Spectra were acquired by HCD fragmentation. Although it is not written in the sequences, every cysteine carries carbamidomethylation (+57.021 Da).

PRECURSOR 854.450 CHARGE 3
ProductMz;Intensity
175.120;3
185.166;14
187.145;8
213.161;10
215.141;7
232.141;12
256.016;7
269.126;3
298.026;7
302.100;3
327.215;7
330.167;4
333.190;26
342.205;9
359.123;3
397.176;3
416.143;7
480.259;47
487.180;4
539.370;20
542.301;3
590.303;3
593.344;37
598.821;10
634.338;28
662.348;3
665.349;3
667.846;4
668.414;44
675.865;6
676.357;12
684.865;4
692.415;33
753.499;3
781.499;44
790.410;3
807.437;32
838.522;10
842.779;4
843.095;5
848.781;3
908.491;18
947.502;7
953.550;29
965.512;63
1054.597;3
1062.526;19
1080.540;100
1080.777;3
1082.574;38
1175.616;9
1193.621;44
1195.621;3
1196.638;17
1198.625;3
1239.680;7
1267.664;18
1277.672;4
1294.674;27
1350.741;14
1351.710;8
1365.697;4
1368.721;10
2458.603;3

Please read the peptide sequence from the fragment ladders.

The 3+ precursor ion, m/z 854.450, has neutral mass 2560.328 Da.

The y ions, taken from the C-terminus, build up from water plus a proton (19.018):
y1 175.120: +156.102 = R
y2 232.141: +57.021 = G
y3 333.190: +101.049 = T
y4 480.259: +147.069 = F
y5 593.344: +113.085 = L/I
y6 692.415: +99.071 = V
y7 807.437: +115.022 = D
y8 908.491: +101.054 = T
y9 965.512: +57.021 = G
y10 1080.540: +115.028 = D
y11 1193.621: +113.081 = L/I
y12 1294.674: +101.053 = T
y13 1365.697: +71.023 = A
Subtract the last y ion from the whole peptide (MH+): 1195.64 = residues left unassigned

Take a proton (1.007) as the start and read the b series from the N-terminus:
b ion 327.215: +326.208 = residues left unassigned
b ion 539.370: +212.155 = a gap, perhaps L/I + V
b ion 668.414: +129.044 = E
b ion 781.499: +113.085 = L/I
b ion 838.522: +57.023 = G
b ion 953.550: +115.028 = D
b ion 1196.638: +243.088 = a gap, perhaps D + Q, or E + N, or G + W
b ion 1267.664: +71.026 = A
b ion 1368.721: +101.057 = T

What the steps support is [gap 326.208][gap 212.155]ELGD[gap 243.088]ATLDGTDVLFTGR; they leave the rest open. Leu and Ile weigh the same, so both are written L.

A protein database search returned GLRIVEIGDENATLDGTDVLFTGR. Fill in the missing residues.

Gap 326.208 -> GLR (326.207)
Gap 212.155 -> IV (212.152)
Gap 243.088 -> EN (243.086)
The peptide's calculated mass is 2560.313 Da.

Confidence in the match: very strong
Annotation:
| m/z | ion |
|---|---|
| 175.120 | y1 |
| 232.141 | y2 |
| 333.190 | y3 |
| 480.259 | y4 |
| 593.344 | y5 |
| 692.415 | y6 |
| 807.437 | y7 |
| 908.491 | y8 |
| 965.512 | y9 |
| 1080.540 | y10 |
| 1193.621 | y11 |
| 1294.674 | y12 |
| 1365.697 | y13 |
| 327.215 | b3 |
| 539.370 | b5 |
| 668.414 | b6 |
| 781.499 | b7 |
| 838.522 | b8 |
| 953.550 | b9 |
| 1196.638 | b11 |
| 598.821 | b11++ |
| 1267.664 | b12 |
| 634.338 | b12++ |
| 1368.721 | b13 |
| 684.865 | b13++ |
| 790.410 | y7-NH3 |
| 947.502 | y9-H2O |
| 1062.526 | y10-H2O |
| 1175.616 | y11-H2O |
| 590.303 | b11-NH3++ |
| 1351.710 | b13-NH3 |
| 675.865 | b13-H2O++ |
| 676.357 | b13-NH3++ |
| 753.499 | a7 |
| 1239.680 | a12 |
| 848.781 | prec-NH3+++ |
| 185.166 | IV-CO internal |
| 187.145 | TL-CO internal |
| 213.161 | IV internal |
| 215.141 | TL internal |
| 302.100 | GDE internal |
| 330.167 | TLD internal |
| 342.205 | IVE internal |
| 359.123 | DEN internal |
| 416.143 | GDEN internal |